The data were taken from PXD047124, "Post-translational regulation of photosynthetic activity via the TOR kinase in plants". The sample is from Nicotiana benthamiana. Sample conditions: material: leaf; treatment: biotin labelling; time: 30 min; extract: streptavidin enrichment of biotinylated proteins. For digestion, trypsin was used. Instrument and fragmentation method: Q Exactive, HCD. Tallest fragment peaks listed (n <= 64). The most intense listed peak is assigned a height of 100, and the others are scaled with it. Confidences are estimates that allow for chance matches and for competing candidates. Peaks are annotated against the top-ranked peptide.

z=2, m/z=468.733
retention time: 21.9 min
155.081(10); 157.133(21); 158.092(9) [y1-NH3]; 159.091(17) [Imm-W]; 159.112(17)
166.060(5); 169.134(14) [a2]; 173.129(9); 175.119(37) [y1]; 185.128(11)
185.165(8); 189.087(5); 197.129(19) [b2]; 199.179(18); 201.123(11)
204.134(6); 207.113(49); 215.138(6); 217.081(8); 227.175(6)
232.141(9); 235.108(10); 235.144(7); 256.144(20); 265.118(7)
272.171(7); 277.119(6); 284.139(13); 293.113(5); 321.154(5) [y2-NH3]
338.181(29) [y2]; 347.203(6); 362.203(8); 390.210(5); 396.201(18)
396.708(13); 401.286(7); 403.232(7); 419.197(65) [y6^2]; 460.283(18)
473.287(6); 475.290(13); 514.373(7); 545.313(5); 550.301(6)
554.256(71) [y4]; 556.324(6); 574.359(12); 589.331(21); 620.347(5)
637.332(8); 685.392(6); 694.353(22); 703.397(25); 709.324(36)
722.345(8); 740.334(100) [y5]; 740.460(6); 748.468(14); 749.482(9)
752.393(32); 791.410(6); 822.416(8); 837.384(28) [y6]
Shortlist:
1) VPWSEYR (98%)
Modifications: none | Elemental formula: C44H61N11O12 | Share of listed intensity explained: 39% | Bond coverage: 5 of 6 | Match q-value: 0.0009